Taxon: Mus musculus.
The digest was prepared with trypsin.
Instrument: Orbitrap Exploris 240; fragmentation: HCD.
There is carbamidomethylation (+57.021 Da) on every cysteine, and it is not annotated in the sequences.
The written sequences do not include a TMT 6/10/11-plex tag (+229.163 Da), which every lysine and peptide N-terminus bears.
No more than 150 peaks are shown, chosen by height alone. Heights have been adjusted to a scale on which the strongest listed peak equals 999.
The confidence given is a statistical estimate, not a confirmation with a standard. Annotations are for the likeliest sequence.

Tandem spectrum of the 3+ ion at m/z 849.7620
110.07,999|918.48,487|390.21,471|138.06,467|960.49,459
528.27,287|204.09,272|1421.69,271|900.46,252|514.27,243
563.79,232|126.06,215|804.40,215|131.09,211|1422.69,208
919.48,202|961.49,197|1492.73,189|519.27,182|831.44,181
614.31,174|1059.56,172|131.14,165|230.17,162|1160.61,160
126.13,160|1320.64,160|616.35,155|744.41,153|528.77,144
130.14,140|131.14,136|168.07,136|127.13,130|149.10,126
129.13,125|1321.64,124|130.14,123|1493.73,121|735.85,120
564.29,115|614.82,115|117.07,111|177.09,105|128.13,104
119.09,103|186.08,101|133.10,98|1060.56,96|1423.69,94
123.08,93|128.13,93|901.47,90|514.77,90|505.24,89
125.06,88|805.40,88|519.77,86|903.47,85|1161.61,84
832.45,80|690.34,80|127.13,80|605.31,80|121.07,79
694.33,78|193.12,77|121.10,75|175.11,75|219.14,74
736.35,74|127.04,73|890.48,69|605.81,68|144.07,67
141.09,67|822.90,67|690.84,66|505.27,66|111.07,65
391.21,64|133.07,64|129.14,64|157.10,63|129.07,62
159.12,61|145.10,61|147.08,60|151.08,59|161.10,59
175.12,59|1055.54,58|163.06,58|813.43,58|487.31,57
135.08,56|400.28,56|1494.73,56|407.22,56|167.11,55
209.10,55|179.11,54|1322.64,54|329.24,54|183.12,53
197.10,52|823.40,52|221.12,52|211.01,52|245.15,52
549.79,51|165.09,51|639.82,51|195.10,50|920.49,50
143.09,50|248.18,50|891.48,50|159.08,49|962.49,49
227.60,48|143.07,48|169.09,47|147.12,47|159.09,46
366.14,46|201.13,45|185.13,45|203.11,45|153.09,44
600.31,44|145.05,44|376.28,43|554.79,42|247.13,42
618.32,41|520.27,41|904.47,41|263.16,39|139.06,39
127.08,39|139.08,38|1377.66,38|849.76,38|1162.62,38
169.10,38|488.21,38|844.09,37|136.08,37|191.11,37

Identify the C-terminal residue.
R (arginine).

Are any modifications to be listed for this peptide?
No, none.

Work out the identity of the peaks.
y1 = 175.12; y4 = 390.21; y5 = 505.24; y6 = 618.32; y7 = 804.40; y8 = 903.47; y9 = 960.49; y10 = 1059.56; y11 = 1160.61; y12 = 1320.64; y13 = 1421.69; y14 = 1492.73; b1 = 329.24; b2 = 400.28; b3 = 487.31; b4 = 616.35; b5 = 744.41; b6 = 831.44; b7 = 918.48; b8 = 1055.54; b8++ = 528.27; b9++ = 563.79; b10++ = 614.31; b11++ = 694.33; b14++ = 822.90; y5-NH3 = 488.21; y6-H2O = 600.31; b6-H2O = 813.43; b7-H2O = 900.46; b8-H2O++ = 519.27; b9-H2O++ = 554.79; b10-H2O++ = 605.31; b12-H2O++ = 735.85; a7 = 890.48; precursor-NH3+++ = 844.09; precursor+++ = 849.76; int(HA) = 209.10; H immonium = 110.07; W immonium = 159.09; whole tag = 230.17; reporter = 126.13; reporter = 127.13; reporter = 127.13; reporter = 128.13; reporter = 128.13; reporter = 129.13; reporter = 129.14; reporter = 130.14; reporter = 130.14; reporter = 131.14; reporter = 131.14; H immonium iso1 = 111.07; y4 iso1 = 391.21; b8-H2O++ iso1 = 519.77; b8-H2O++ iso2 = 520.27; b8++ iso1 = 528.77; b9++ iso1 = 564.29; b10-H2O++ iso1 = 605.81; b10++ iso1 = 614.82; b12-H2O++ iso1 = 736.35; y7 iso1 = 805.40; b14++ iso1 = 823.40; b6 iso1 = 832.45; a7 iso1 = 891.48; b7-H2O iso1 = 901.47; y8 iso1 = 904.47; b7 iso1 = 919.48; b7 iso2 = 920.49; y9 iso1 = 961.49; y9 iso2 = 962.49; y10 iso1 = 1060.56; y11 iso1 = 1161.61; y11 iso2 = 1162.62; y12 iso1 = 1321.64; y12 iso2 = 1322.64; y13 iso1 = 1422.69; y13 iso2 = 1423.69; y14 iso1 = 1493.73; y14 iso2 = 1494.73

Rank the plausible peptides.
VASEQSSHATCTVGVWIDAGSR
Confidence in the match: 99%

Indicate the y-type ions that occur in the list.
y1, y4, y5, y6, y7, y8, y9, y10, y11, y12, y13 and y14.